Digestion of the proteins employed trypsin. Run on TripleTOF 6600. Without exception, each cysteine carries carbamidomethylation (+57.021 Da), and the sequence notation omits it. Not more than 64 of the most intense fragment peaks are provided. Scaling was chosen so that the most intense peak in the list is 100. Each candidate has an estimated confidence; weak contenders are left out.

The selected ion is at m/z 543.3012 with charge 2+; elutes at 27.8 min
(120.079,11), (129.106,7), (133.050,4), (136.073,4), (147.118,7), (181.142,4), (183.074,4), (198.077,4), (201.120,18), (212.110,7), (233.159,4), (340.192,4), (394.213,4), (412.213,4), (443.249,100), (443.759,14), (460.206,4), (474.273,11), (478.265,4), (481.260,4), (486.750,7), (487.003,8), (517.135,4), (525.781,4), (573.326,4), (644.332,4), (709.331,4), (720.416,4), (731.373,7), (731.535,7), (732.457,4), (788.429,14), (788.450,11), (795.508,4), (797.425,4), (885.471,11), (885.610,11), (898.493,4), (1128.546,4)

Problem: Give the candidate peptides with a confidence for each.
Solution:
* ISPGGTVPVMK [highly likely]

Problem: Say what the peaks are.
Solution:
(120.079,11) ?, (129.106,7) ?, (133.050,4) ?, (136.073,4) ?, (147.118,7) y1, (181.142,4) ?, (183.074,4) ?, (198.077,4) ?, (201.120,18) b2, (212.110,7) ?, (233.159,4) ?, (340.192,4) ?, (394.213,4) b5-H2O, (412.213,4) b5, (443.249,100) y9++, (443.759,14) ?, (460.206,4) ?, (474.273,11) y4, (478.265,4) y10-NH3++, (481.260,4) ?, (486.750,7) y10++, (487.003,8) ?, (517.135,4) ?, (525.781,4) ?, (573.326,4) y5, (644.332,4) ?, (709.331,4) ?, (720.416,4) ?, (731.373,7) y7, (731.535,7) ?, (732.457,4) ?, (788.429,14) y8, (788.450,11) ?, (795.508,4) ?, (797.425,4) ?, (885.471,11) y9, (885.610,11) ?, (898.493,4) ?, (1128.546,4) ?

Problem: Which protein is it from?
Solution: GST N-terminal domain-containing protein (VIT_14s0006g00630, F6HSH9), residues 105 to 115; it is shared, with other genes numbering 4.

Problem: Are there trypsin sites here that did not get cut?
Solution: Missed cleavages: none.